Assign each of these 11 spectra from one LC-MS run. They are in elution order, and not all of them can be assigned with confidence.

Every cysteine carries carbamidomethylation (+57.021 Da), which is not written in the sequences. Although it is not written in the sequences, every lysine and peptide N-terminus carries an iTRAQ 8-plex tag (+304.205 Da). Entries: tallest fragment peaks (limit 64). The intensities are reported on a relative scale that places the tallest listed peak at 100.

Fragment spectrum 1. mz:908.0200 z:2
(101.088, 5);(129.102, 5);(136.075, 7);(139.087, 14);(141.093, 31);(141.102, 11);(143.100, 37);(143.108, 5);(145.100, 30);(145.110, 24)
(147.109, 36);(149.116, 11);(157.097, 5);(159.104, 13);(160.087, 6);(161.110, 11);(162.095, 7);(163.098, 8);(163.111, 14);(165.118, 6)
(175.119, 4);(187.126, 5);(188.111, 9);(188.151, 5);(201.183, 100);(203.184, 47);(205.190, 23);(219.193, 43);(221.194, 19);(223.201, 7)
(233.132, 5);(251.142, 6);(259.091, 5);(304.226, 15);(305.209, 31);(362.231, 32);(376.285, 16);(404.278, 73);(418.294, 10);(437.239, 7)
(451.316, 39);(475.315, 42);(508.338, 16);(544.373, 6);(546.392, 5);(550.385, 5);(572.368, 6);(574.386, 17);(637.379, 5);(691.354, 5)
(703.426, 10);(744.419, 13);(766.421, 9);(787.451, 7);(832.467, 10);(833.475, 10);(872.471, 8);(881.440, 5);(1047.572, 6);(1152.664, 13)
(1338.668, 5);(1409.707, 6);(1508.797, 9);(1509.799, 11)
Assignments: 451.32 = y1 +K | 550.39 = y2 +V | 362.23 = b1 +G | 572.37 = b3 +PL | 744.42 = b5 +GD | 872.47 = b6 +Q | 544.37 = a3 | 136.08 = imm Y | 305.21 = intact tag
Hits:
1) GPLGDQYQTVK selected as M+1, probability 0.75

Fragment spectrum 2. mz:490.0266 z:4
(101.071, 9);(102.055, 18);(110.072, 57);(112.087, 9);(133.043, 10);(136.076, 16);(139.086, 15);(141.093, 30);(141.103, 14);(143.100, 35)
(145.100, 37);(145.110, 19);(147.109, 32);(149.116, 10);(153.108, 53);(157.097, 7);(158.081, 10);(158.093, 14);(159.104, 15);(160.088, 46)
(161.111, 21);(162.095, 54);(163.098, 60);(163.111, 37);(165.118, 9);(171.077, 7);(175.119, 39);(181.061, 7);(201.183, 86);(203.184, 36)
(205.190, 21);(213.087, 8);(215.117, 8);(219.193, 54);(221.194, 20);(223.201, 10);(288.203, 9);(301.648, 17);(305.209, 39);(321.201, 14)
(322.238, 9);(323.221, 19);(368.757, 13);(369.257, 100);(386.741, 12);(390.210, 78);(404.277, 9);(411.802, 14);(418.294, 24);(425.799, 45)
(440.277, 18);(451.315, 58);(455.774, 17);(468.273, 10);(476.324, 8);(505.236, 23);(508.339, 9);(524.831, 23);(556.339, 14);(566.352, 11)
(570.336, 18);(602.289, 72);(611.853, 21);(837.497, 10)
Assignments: 175.12 = y1 +R | 390.21 = y4 +GTG | 505.24 = y5 +D | 602.29 = y6 +P | 301.65 = y6²⁺ | 369.26 = b1²⁺ +K | 425.80 = b2²⁺ +L | 570.34 = b4²⁺ +EC | 158.09 = y1-NH3 | 611.85 = b5-H2O²⁺ | 102.06 = imm E | 112.09 = imm R-NH3 | 133.04 = imm C(cam)
Hits:
1) KLECTLPDGTGR selected as M+2, probability 0.99

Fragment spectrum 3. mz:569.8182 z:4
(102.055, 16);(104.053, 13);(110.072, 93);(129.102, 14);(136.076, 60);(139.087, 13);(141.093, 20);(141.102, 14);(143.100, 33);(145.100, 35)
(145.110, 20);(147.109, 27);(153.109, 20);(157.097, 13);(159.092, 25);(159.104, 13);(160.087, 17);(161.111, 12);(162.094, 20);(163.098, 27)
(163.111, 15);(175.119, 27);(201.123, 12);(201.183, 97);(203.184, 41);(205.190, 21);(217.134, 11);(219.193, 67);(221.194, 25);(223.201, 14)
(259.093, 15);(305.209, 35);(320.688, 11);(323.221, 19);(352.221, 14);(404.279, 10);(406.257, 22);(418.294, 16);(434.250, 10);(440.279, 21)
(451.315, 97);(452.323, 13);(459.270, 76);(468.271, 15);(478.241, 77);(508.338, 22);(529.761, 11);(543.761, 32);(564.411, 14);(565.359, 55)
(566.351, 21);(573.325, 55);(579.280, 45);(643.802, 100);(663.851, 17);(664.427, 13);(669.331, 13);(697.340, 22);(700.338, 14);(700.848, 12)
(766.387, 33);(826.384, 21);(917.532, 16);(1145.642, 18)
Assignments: 451.32 = y1 +K | 508.34 = y2 +G | 565.36 = y3 +G | 664.43 = y4 +V | 406.26 = b1 +T | 320.69 = b3²⁺ +PH | 478.24 = b6²⁺ +AED | 543.76 = b7²⁺ +M | 579.28 = b8²⁺ +A | 643.80 = b9²⁺ +E | 700.34 = b10²⁺ +L | 102.06 = imm E | 104.05 = imm M | 110.07 = imm H | 305.21 = intact tag
Hits:
1) TPHAEDMAELVIVGGK selected as M+1, probability 0.99

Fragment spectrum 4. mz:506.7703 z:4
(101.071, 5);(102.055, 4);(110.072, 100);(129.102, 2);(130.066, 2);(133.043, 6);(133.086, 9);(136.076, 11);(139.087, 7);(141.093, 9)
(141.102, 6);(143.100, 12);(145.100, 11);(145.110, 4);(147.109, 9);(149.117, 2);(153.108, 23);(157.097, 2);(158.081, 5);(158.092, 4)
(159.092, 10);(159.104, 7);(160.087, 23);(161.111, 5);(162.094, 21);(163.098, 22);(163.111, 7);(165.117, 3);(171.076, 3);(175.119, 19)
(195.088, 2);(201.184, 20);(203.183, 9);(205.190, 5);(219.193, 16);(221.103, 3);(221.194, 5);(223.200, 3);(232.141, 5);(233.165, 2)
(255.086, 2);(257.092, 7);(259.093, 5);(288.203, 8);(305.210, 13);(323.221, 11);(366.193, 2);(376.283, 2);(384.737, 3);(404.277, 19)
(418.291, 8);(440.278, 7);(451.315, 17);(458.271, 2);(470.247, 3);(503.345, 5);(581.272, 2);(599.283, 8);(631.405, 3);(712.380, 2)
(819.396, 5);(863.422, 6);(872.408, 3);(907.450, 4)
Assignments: 175.12 = y1 +R | 232.14 = y2 +G | 470.25 = y4 +TH | 599.28 = y5 +E | 712.38 = y6 +I | 872.41 = y7 +C | 404.28 = b1 +V | 503.35 = b2 +V | 631.41 = b3 +Q | 384.74 = b4²⁺ +H | 458.27 = b5²⁺ +F | 158.09 = y1-NH3 | 581.27 = y5-H2O | 376.28 = a1 | 101.07 = imm Q | 102.06 = imm E | 110.07 = imm H | 133.04 = imm C(cam) | 305.21 = intact tag
Hits:
1) VVQHFVHCIETHGR selected as M+1, probability 0.99

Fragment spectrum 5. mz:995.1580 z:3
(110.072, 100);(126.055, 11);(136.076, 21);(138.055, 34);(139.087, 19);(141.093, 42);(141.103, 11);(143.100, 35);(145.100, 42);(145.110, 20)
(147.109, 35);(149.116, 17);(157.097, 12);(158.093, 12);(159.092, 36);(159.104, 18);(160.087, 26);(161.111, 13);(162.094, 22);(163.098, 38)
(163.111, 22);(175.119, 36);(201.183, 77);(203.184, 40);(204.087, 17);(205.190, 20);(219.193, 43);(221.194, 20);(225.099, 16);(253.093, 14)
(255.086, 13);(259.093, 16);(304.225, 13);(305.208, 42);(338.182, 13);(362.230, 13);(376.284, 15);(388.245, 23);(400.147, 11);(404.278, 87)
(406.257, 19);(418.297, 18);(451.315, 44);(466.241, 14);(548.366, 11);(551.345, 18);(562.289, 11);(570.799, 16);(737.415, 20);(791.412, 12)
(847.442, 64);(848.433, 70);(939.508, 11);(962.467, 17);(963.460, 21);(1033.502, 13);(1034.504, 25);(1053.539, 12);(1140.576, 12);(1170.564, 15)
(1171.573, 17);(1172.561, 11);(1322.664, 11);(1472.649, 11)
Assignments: 175.12 = y1 +R | 338.18 = y2 +Y | 466.24 = y3 +Q | 847.44 = y7 | 962.47 = y8 +D | 1033.50 = y9 +A | 1170.56 = y10 +H | 404.28 = b1 +V | 551.35 = b2 +F | 737.42 = b4 +GE | 939.51 = b6 +TT | 1053.54 = b7 +N | 1140.58 = b8 +S | 1322.66 = b22²⁺ | 158.09 = y1-NH3 | 376.28 = a1 | 110.07 = imm H | 136.08 = imm Y | 159.09 = imm W | 1034.50 = y9+i | 1171.57 = y10+i
Hits:
1) VFGETTNSLSVAWDHADGPVQQYR selected as M+2, probability 0.98

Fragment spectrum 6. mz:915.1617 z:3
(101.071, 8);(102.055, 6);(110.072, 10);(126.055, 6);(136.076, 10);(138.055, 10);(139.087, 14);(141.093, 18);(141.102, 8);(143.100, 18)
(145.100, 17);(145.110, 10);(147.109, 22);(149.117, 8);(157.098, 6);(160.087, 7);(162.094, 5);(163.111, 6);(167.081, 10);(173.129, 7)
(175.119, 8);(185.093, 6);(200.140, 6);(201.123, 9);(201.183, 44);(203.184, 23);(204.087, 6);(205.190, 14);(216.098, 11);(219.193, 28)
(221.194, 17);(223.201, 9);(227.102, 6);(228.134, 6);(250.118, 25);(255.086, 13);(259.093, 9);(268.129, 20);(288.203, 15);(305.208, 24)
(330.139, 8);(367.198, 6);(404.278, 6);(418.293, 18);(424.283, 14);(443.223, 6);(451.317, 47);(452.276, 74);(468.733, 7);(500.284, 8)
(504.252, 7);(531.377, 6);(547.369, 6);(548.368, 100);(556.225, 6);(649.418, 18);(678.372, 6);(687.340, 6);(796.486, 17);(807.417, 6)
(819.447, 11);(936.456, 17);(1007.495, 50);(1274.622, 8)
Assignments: 451.32 = y1 +K | 548.37 = y2 +P | 649.42 = y3 +T | 796.49 = y4 +F | 452.28 = b1 +F | 678.37 = b3 +PE | 807.42 = b4 +E | 936.46 = b5 +E | 1007.50 = b6 +A | 1274.62 = b9-H2O | 424.28 = a1 | 330.14 = internal SQN | 443.22 = internal LSQN | 556.23 = internal PEEEA | 101.07 = imm Q | 102.06 = imm E
Hits:
1) FPEEEAPSTVLSQNLFTPK selected as M+1, probability 0.85
2) FPEEEAPSTVLSQN[+0.9840]LFTPK, probability 0.10

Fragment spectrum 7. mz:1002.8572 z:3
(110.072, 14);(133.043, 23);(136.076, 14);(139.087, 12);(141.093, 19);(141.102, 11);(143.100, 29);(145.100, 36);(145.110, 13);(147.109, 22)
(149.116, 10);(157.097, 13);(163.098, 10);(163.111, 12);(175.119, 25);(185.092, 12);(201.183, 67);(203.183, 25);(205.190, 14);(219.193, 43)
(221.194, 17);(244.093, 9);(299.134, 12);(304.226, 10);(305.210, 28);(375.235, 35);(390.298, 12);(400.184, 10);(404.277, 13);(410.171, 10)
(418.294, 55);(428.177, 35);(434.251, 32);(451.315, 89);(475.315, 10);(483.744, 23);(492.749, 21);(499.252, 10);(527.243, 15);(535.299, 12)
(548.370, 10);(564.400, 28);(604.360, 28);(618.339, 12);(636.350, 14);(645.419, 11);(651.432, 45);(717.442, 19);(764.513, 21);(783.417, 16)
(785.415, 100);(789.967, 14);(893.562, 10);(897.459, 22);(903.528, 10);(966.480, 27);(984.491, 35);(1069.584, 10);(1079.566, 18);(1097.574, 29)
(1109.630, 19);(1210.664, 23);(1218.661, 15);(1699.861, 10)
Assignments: 451.32 = y1 +K | 564.40 = y2 +L | 651.43 = y3 +S | 764.51 = y4 +L | 893.56 = y5 +E | 1109.63 = y7 +SE | 434.25 = b1 +E | 535.30 = b2 +T | 636.35 = b3 +T | 783.42 = b4 +F | 897.46 = b5 +N | 984.49 = b6 +S | 1097.57 = b7 +L | 1210.66 = b8 +L | 618.34 = b3-H2O | 966.48 = b6-H2O | 1079.57 = b7-H2O | 1069.58 = a7 | 244.09 = internal GGE | 299.13 = internal PSGG | 428.18 = internal PSGGE | 527.24 = internal PSGGEV | 133.04 = imm C(cam) | 305.21 = intact tag
Hits:
1) ETTFNSLLCPSGGEVSEELSLK selected as M+1, probability 0.99

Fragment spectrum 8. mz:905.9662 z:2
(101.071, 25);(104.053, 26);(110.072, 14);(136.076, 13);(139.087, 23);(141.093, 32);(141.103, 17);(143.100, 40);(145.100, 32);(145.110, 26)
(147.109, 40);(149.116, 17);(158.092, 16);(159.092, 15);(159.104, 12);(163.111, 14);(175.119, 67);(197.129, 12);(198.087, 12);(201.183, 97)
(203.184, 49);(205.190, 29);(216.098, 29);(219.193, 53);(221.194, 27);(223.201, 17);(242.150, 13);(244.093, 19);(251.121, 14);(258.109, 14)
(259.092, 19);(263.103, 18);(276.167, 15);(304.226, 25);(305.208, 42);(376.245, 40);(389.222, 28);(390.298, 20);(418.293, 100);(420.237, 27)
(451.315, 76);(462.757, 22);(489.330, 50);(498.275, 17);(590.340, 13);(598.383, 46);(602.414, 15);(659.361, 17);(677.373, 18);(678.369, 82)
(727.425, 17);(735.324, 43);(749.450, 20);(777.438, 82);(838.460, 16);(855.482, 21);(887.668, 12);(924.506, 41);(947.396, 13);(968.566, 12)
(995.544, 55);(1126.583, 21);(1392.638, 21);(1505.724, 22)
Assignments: 175.12 = y1 +R | 735.32 = y5 | 947.40 = y7 +PD | 1392.64 = y11 | 418.29 = b1 +L | 489.33 = b2 +A | 602.41 = b3 +L | 158.09 = y1-NH3 | 390.30 = a1 | 159.09 = imm W | 305.21 = intact tag
Hits:
1) LALFNPDVCWDR selected as M+1, probability 0.99

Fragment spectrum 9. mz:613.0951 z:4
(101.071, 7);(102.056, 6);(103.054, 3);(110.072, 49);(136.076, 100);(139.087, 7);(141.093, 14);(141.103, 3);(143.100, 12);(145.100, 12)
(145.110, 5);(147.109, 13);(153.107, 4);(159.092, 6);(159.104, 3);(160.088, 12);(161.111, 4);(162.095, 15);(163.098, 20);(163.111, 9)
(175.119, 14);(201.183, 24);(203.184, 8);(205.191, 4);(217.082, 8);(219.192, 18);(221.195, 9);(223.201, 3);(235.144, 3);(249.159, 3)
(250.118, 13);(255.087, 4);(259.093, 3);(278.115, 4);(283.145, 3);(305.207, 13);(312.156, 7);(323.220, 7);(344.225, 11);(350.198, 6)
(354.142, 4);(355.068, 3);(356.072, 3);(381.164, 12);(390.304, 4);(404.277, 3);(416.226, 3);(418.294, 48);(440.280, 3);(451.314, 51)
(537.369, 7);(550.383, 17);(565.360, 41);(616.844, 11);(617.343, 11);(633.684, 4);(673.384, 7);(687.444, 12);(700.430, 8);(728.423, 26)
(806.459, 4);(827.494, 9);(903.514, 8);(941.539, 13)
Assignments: 451.31 = y1 +K | 550.38 = y2 +V | 687.44 = y3 +H | 344.23 = y3²⁺ | 903.51 = y5 +SE | 616.84 = y8²⁺ +SEL | 673.38 = y9²⁺ +L | 418.29 = b1 +I | 565.36 = b2 +F | 728.42 = b3 +Y | 827.49 = b4 +V | 941.54 = b5 +N | 390.30 = a1 | 537.37 = a2 | 700.43 = a3 | 217.08 = internal SE | 354.14 = internal SEH | 102.06 = imm E | 110.07 = imm H | 136.08 = imm Y | 617.34 = y8²⁺+i
Hits:
1) IFYVNYLSELSEHVK, probability 0.99

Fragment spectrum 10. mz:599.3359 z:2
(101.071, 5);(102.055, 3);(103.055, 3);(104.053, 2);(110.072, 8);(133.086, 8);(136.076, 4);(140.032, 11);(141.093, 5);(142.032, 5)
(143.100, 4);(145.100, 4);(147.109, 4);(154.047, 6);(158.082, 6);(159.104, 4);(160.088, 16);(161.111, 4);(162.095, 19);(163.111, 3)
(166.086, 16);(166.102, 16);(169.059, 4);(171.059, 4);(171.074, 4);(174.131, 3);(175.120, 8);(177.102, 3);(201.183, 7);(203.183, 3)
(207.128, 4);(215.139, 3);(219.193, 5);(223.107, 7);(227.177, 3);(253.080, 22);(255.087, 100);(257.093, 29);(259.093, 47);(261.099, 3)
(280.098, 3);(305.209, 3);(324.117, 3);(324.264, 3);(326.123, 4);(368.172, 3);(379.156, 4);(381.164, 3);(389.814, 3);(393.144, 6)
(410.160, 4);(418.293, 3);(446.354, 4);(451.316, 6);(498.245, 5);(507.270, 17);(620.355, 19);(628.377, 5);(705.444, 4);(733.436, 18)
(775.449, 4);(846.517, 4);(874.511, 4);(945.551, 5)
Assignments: 166.09 = y1 +F | 223.11 = y2 +G | 507.27 = b2 +SD | 620.36 = b3 +L | 733.44 = b4 +L | 846.52 = b5 +L | 705.44 = a4 | 102.06 = imm E | 305.21 = intact tag
Hits:
1) SDLLLEGF, probability 0.80

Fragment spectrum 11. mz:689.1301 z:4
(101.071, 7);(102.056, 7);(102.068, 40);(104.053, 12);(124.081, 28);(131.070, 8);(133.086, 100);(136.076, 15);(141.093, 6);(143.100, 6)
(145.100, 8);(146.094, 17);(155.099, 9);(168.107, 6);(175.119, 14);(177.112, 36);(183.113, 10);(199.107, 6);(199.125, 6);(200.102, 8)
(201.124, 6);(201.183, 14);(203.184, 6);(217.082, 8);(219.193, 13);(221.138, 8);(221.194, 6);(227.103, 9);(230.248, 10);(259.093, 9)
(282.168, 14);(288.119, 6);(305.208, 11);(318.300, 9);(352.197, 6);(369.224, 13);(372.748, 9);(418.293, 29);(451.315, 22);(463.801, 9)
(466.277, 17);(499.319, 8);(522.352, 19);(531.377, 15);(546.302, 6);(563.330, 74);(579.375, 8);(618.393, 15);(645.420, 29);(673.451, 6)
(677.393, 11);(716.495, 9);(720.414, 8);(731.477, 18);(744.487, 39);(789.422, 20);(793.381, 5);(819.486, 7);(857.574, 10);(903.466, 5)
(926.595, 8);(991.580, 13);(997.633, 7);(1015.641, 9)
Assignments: 175.12 = y1 +R | 369.22 = y3 +PP | 466.28 = y4 +P | 563.33 = y5 +P | 282.17 = y5²⁺ | 789.42 = y7 +PE | 903.47 = y8 +N | 418.29 = b1 +I | 531.38 = b2 +L | 645.42 = b4 +GG | 744.49 = b5 +V | 857.57 = b6 +I | 1015.64 = b8 +SA | 352.20 = y3-NH3 | 546.30 = y5-NH3 | 926.60 = b7-H2O | 997.63 = b8-H2O | 716.50 = a5 | 288.12 = internal SEA | 101.07 = imm Q | 102.06 = imm E | 136.08 = imm Y
Hits:
1) ILGGVISAISEAAAQYNPEPPPPR selected as M+2, probability 0.98

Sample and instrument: The sample under study is from Homo sapiens. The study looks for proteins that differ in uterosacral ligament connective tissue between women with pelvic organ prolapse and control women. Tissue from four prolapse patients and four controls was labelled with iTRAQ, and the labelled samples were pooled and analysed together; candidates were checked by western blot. The sample: material: uterosacral ligament connective tissue. Digestion: trypsin. Acquisition instrument: Q Exactive.